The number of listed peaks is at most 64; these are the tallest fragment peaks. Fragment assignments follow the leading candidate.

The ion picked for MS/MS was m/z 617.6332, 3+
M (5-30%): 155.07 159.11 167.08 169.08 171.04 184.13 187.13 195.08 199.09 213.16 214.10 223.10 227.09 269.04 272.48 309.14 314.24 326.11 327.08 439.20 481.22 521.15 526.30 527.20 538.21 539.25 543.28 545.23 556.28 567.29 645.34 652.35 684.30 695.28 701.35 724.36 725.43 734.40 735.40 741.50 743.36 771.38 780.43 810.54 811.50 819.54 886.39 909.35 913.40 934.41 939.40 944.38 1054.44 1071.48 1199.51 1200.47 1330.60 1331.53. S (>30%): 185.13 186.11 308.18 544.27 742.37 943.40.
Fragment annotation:
185.13	y1+ +R(+10)
544.27	y4+ +PFD
645.34	y5+ +T
742.37	y6+ +P
886.39	y8+ +GS
943.40	y9+ +G
1071.48	y10+ +Q
1199.51	y11+ +Q
1330.60	y12+ +M
734.40	y13++ +H
819.54	y15++ +LG
214.10	b2+ +NV
521.15	b5+ +LGH
652.35	b6+ +M
780.43	b7+ +Q
167.08	y1-H2O+
526.30	y4-H2O+
724.36	y6-H2O+
1054.44	y10-NH3+
810.54	y15-H2O++
186.11	a2+
327.08	b3+ or b6++
545.23	y4+ M+1
725.43	y6-H2O+ M+1
743.36	y6+ M+1
944.38	y9+ M+1
1200.47	y11+ M+1
1331.53	y12+ M+1
Top hit: NVLGHMQQGGSPTPFDR(+10) (0.99)
Elemental formula: C72[13C]6H121N21[15N]4O25S
Calculated mass: 1849.8769 Da
From protein: ATP-dependent 6-phosphofructokinase, muscle type (PFKM, P08237)
Position in protein: 657-673
Organism: Homo sapiens
Neutral mass: 1849.878 Da
Residues whose order the peaks leave open: N1-V2, L3-G4, G10-S11, P14-D16

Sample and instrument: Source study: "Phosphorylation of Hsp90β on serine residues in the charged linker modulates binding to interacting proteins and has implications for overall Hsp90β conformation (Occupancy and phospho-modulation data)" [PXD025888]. The sample comes from Homo sapiens. The mass spectrometer used for acquisition was Orbitrap Fusion. Fragment masses are of low resolution, good to about 0.5 m/z.